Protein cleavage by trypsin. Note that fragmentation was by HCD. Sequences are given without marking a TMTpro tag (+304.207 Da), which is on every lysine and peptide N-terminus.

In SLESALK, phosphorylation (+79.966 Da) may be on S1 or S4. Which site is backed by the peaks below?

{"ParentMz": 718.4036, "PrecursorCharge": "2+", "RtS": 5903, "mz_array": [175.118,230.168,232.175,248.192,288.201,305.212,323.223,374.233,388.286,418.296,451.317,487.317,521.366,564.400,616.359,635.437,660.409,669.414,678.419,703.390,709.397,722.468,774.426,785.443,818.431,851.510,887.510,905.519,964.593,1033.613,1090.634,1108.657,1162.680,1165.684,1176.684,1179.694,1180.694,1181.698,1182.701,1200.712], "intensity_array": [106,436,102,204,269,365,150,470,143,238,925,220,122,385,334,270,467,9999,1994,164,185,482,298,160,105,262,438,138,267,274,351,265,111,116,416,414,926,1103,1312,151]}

Localization to S1 is in line with y4 at 722.468, y5 at 851.510 and y6 at 964.593; localization to S4 is not. S1 bears the modification, and the peptide is S(ph)LESALK.

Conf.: 99%
Ion assignments:
prec-H3PO4++	669.414
y1	451.317
y4	722.468
b6-H3PO4	887.510
y2	564.400
intact tag	305.212
b3-H3PO4	616.359
b5-H3PO4	774.426
y3	635.437
y6	964.593
y5	851.510
b2-H3PO4	487.317
prec-H2O++	709.397
b4-H3PO4	703.390